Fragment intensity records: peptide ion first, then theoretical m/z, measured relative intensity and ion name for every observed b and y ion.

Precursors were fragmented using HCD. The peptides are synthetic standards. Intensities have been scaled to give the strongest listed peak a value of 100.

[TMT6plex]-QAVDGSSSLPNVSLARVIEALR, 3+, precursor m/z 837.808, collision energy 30
[
175.119=50 <y1>
358.229=50 <b1>
359.240=25 <y3>
429.266=25 <b2>
643.361=50 <b4>
935.031=100 <y18²⁺>
992.545=25 <y19²⁺>
1074.563=25 <b9>
1077.092=25 <b19²⁺>
1077.598=75 <y21²⁺>
1169.152=25 <b21²⁺>
]

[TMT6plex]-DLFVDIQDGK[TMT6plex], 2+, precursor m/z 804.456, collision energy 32
[
345.197=41 <b1>
376.276=7 <y1>
433.297=100 <y2>
458.281=31 <b2>
548.324=17 <y3>
605.350=41 <b3>
676.383=23 <y4>
704.418=24 <b4>
789.467=44 <y5>
819.445=71 <b5>
904.494=30 <y6>
932.529=14 <b6>
1003.562=19 <y7>
1060.588=8 <b7>
1150.631=15 <y8>
1175.615=33 <b8>
1232.636=2 <b9>
1263.715=10 <y9>
]

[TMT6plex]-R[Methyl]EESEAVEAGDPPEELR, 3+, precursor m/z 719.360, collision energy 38
[
175.119=5 <y1>
288.203=8 <y2>
322.174=4 <y5²⁺>
329.690=3 <b3²⁺>
370.701=16 <y6²⁺>
373.206=1 <b4²⁺>
417.246=3 <y3>
437.727=23 <b5²⁺>
473.246=33 <b6²⁺>
522.780=23 <b7²⁺>
546.288=2 <y4>
587.301=39 <b8²⁺>
622.820=9 <b9²⁺>
643.341=15 <y5>
651.330=4 <b10²⁺>
658.372=1 <b3>
708.844=28 <b11²⁺>
740.394=100 <y6>
874.447=7 <b5>
912.442=3 <y8>
945.484=13 <b6>
983.479=4 <y9>
1044.552=5 <b7>
1112.522=4 <y10>
1173.595=4 <b8>
1416.680=4 <b11>
]

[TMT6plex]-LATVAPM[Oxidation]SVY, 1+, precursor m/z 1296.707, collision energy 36
[
343.254=27 <b1>
414.291=37 <b2>
515.339=100 <b3>
612.270=3 <y5>
614.407=68 <b4>
685.445=52 <b5>
782.497=2 <b6>
]

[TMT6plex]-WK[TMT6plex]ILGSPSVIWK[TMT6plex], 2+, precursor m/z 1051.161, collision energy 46
[
376.276=76 <y1>
416.250=40 <b1>
562.355=58 <y2>
572.368=15 <b6²⁺>
664.411=13 <b8²⁺>
675.439=14 <y3>
773.507=100 <b2>
774.508=24 <y4>
886.591=41 <b3>
958.592=14 <y6>
999.676=24 <b4>
1056.697=14 <b5>
1143.729=13 <b6>
1327.814=11 <b8>
]

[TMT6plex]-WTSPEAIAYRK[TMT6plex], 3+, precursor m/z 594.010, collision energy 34
[
266.692=3 <y2²⁺>
376.276=42 <y1>
383.742=5 <y4²⁺>
416.250=30 <b1>
440.284=4 <y5²⁺>
475.803=100 <y6²⁺>
517.297=11 <b2>
588.851=41 <y8²⁺>
604.329=40 <b3>
632.367=26 <y9²⁺>
682.890=73 <y10²⁺>
695.440=4 <y3>
702.877=14 <b10²⁺>
766.477=8 <y4>
830.425=43 <b5>
901.462=39 <b6>
1014.546=5 <b7>
1085.583=6 <b8>
1176.694=7 <y8>
1364.774=4 <y10>
]

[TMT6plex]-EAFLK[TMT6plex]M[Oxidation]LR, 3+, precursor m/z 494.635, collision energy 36
[
175.119=58 <y1>
288.203=8 <y2>
359.213=17 <b1>
430.250=25 <b2>
524.334=100 <b5²⁺>
577.318=42 <b3>
597.852=17 <b6²⁺>
654.393=8 <b7²⁺>
690.402=8 <b4>
]

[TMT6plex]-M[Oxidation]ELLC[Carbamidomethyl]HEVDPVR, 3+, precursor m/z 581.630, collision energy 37
[
175.119=26 <y1>
371.240=100 <y3>
377.206=2 <b1>
426.222=9 <y7²⁺>
486.267=6 <y4>
506.248=16 <b2>
515.257=4 <b6²⁺>
579.778=6 <b7²⁺>
585.336=18 <y5>
619.332=16 <b3>
629.312=2 <b8²⁺>
686.826=7 <b9²⁺>
714.378=28 <y6>
732.416=16 <b4>
851.437=15 <y7>
892.447=12 <b5>
1011.468=7 <y8>
]

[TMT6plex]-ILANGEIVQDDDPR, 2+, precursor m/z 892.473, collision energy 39
[
175.119=15 <y1>
272.172=100 <y2>
343.254=13 <b1>
456.338=8 <b2>
527.375=4 <b3>
641.418=3 <b4>
698.440=2 <b5>
827.482=7 <b6>
940.567=3 <b7>
1039.635=1 <b8>
1512.774=2 <b12>
]

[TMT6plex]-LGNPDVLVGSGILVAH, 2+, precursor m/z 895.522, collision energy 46
[
156.077=100 <y1>
227.114=33 <y2>
326.182=4 <y3>
343.254=15 <b1>
400.276=15 <b2>
439.266=1 <y4>
514.319=45 <b3>
611.371=5 <b4>
726.398=77 <b5>
825.467=36 <b6>
938.551=19 <b7>
1037.619=4 <b8>
1094.641=2 <b9>
1181.673=2 <b10>
1238.694=3 <b11>
]

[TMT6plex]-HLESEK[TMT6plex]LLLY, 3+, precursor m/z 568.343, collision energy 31
[
182.081=10 <y1>
295.165=14 <y2>
305.182=18 <b3²⁺>
348.698=6 <b4²⁺>
367.229=12 <b1>
413.219=6 <b5²⁺>
480.313=8 <b2>
591.848=71 <b6²⁺>
609.356=8 <b3>
648.390=100 <b7²⁺>
696.388=2 <b4>
704.932=92 <b8²⁺>
761.474=18 <b9²⁺>
825.430=2 <b5>
878.591=2 <y5>
1094.666=2 <y7>
]

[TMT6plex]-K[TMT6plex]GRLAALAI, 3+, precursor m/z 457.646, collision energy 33
[
132.102=38 <y1>
203.139=25 <y2>
400.779=3 <b3²⁺>
457.321=46 <b4²⁺>
492.840=5 <b5²⁺>
528.358=53 <b6²⁺>
584.900=100 <b7²⁺>
620.419=84 <b8²⁺>
784.504=1 <y8>
1055.709=1 <b6>
]

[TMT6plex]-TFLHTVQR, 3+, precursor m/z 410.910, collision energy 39
[
175.119=37 <y1>
303.178=14 <y2>
320.680=5 <y5²⁺>
331.218=74 <b1>
364.718=6 <b4²⁺>
402.246=25 <y3>
415.242=3 <b5²⁺>
478.286=100 <b2>
503.294=58 <y4>
591.370=38 <b3>
640.353=11 <y5>
753.437=1 <y6>
]